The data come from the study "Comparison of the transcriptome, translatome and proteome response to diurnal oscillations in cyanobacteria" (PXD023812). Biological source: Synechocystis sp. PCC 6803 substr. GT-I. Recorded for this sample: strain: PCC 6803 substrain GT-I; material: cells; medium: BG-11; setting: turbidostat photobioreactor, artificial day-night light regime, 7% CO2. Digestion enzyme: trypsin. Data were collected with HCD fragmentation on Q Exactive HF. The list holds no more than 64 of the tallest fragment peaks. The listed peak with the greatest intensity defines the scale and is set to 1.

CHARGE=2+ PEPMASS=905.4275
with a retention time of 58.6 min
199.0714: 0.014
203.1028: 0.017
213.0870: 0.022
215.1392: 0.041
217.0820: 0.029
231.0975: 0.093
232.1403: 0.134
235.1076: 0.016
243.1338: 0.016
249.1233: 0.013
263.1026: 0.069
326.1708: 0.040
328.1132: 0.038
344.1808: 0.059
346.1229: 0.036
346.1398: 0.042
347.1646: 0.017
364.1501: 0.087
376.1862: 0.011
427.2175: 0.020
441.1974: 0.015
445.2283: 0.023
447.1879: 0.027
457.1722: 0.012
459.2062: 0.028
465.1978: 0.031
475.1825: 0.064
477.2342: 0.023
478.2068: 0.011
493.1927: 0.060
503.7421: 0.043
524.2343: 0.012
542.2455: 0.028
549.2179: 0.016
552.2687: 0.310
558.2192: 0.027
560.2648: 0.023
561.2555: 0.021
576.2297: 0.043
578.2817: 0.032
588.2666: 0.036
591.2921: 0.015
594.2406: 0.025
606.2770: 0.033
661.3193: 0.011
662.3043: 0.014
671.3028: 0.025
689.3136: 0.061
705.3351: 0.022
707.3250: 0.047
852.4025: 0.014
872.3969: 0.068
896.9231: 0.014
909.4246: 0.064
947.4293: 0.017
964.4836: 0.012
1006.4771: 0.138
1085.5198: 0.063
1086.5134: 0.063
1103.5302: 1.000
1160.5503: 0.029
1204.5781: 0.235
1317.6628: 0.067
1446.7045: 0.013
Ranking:
1) FDTELTPPGFNLMDGR (0.99)
Mods: none; Molecular formula: C80H120N20O26S; Mass error: +0.1 ppm; Share of listed intensity explained: 87%; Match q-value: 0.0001; Protein: Putative thylakoid lumen peptidyl-prolyl cis-trans isomerase sll0408 (sll0408, Q55118); Residues: 324-339; Taxon: Synechocystis sp.; Residues the ladder does not order: F1-D2, G15-R16
Matched peaks:
199.07  int. DT-H2O
203.10  int. TE-CO
213.09  int. TE-H2O
215.14  int. LT
217.08  int. DT
231.10  int. TE
232.14  y2
235.11  a2
243.13  int. EL
263.10  b2
326.17  int. TEL-H2O
328.11  int. DTE-H2O
344.18  int. TEL
346.12  int. DTE
346.14  b3-H2O
347.16  y3
364.15  b3
445.23  int. TELT
459.21  int. DTEL
465.20  a4
475.18  b4-H2O
478.21  y4
493.19  b4
503.74  y9 2+
552.27  y10 2+
578.28  a5
588.27  b5-H2O
591.29  y5
606.28  b5
689.31  b6-H2O
705.34  y6
707.33  b6
852.40  y7
909.42  y8
1006.48  y9
1085.52  y10-H2O
1086.51  y10-NH3
1103.53  y10
1204.58  y11
1317.66  y12
1446.70  y13